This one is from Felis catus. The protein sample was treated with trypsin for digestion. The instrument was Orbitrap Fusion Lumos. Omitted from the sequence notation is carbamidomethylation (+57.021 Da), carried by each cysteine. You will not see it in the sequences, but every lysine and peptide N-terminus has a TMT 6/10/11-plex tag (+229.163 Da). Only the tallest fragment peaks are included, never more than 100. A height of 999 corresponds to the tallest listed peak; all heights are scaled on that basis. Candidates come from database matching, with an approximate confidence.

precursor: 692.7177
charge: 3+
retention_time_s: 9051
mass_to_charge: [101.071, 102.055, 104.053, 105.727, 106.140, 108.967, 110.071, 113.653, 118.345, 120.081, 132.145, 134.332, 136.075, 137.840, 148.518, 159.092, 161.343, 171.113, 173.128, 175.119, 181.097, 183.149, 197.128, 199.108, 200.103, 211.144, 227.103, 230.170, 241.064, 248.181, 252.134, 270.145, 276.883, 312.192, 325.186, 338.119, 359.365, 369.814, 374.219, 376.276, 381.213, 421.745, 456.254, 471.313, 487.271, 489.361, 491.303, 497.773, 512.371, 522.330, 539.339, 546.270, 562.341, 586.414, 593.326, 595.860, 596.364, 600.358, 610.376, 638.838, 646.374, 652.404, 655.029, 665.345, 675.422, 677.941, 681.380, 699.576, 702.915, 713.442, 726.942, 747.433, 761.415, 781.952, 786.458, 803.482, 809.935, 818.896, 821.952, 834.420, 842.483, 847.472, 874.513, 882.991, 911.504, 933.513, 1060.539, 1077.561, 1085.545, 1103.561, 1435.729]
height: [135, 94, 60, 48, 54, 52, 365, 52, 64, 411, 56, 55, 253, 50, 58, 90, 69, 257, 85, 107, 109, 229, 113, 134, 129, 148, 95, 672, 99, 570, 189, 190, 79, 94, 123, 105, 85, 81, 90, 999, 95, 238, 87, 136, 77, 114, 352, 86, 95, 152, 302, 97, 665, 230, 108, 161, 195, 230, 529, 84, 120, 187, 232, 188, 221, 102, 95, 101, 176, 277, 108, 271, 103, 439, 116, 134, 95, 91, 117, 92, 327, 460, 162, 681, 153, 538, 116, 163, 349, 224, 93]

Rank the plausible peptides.
1. IQELECTVAQLADK | 0.99

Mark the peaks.
101.071 imm(Q) | 102.055 imm(E) | 230.170 cleaved tag | 376.276 y1 | 471.313 b2 | 491.303 y2 | 562.341 y3 | 600.358 b3 | 675.422 y4 | 713.442 b4 | 786.458 y5-NH3 | 803.482 y5 | 842.483 b5 | 874.513 y6 | 1085.545 b7-H2O | 1103.561 b7

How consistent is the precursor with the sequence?
The calculated m/z equals 692.7186; accordingly, the error equals -1.2 ppm.